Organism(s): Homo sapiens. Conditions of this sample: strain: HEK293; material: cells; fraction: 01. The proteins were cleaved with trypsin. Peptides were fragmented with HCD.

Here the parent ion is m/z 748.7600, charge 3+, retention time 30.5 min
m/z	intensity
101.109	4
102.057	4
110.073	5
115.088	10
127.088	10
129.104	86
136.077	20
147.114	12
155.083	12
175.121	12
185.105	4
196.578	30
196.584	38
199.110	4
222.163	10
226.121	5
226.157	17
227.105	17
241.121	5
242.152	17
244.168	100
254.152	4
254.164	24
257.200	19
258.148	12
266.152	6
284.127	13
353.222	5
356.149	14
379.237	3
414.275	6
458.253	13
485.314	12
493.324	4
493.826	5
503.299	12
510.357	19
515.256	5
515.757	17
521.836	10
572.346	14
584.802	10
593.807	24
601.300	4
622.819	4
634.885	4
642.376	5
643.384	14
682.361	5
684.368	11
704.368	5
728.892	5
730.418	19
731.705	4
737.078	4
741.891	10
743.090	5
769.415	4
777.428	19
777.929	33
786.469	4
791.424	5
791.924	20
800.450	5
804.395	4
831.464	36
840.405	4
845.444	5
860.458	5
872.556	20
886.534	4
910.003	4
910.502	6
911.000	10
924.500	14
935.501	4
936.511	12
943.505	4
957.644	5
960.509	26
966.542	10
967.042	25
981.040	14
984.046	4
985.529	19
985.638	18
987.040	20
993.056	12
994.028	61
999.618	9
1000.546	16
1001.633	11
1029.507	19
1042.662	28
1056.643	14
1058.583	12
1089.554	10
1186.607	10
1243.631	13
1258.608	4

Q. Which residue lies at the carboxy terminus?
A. That is lysine (K).

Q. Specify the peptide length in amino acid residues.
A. 22 residues.

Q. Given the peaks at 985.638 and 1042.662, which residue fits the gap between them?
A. The spacing of 57.024 matches glycine (G), whose residue mass is 57.021.

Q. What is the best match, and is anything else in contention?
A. KKPRPPPALGLEETSASAGLPK (confidence 99%)

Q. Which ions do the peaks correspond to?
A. a1 = 101.11, imm(E) = 102.06, b2²⁺ = 129.10, y1 = 147.11, y2-H2O = 226.16, internal-ALG = 242.15, y2 = 244.17, b2 = 257.20, internal-PPA = 266.15, internal-PPAL = 379.24, y4 = 414.28, y5 = 485.31, b9²⁺ = 493.32, b4 = 510.36, b10²⁺ = 521.84, y6 = 572.35, y7 = 643.38, y8 = 730.42, precursor-NH3³⁺ = 743.09, y9 = 831.46, b8 = 872.56, a9 = 957.64, y10 = 960.51, b9 = 985.64, b10 = 1042.66, y11 = 1089.55

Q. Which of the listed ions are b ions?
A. b2, b4, b8, b9 and b10.

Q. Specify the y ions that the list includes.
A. y1, y2, y4, y5, y6, y7, y8, y9, y10 and y11.

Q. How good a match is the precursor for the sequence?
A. Expected m/z 748.7619; deviation -2.5 ppm.

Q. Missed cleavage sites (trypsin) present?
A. 1 missed, following K1.